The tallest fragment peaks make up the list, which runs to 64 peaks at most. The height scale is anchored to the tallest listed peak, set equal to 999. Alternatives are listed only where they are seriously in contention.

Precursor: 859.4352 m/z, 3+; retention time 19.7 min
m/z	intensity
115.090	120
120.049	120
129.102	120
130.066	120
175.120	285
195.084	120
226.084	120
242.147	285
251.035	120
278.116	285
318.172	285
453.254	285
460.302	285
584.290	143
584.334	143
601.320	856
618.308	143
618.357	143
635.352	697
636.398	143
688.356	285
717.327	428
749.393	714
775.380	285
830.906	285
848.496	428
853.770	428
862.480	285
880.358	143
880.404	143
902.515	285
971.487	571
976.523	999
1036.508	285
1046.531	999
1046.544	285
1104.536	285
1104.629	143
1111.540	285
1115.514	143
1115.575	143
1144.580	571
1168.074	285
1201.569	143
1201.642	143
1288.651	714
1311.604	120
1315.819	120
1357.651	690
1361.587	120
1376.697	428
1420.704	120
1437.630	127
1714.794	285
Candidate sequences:
* LQFVQHYKDESPQNINPSLYR, 90%
Theoretical neutral mass: 2575.2819 Da; Precursor mass error: +0.7 ppm; Share of listed intensity explained: 50%; Bond coverage: 9 of 20
Peak annotations:
y1 175.120
b2 242.147
y10 2+ 601.320
y5 635.352
y6 749.393
y14 2+ 830.906
precursor-NH3 3+ 853.770
y7 862.480
b16 2+ 971.487
y8 976.523
y17-NH3 2+ 1036.508
b19-NH3 2+ 1111.540
y19 2+ 1168.074
b20 2+ 1201.569
y10 1201.642
b10 1288.651
b11-H2O 1357.651
b14 1714.794

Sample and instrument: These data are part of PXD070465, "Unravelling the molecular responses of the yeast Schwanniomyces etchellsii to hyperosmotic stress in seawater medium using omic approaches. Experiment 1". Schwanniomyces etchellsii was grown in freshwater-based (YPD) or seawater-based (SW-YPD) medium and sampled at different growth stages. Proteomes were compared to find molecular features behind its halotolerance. Cells lysed, protein cleaned on 1D SDS-PAGE gel, trypsin digestion; nanoLC C18, 45 min gradient, TripleTOF 6600plus in SWATH mode, spectral library from gel slices. Sample conditions: organism: Schwanniomyces etchellsii; strain: CECT 11406; material: yeast cells. The digest was prepared with trypsin. Which instrument? TripleTOF 6600+.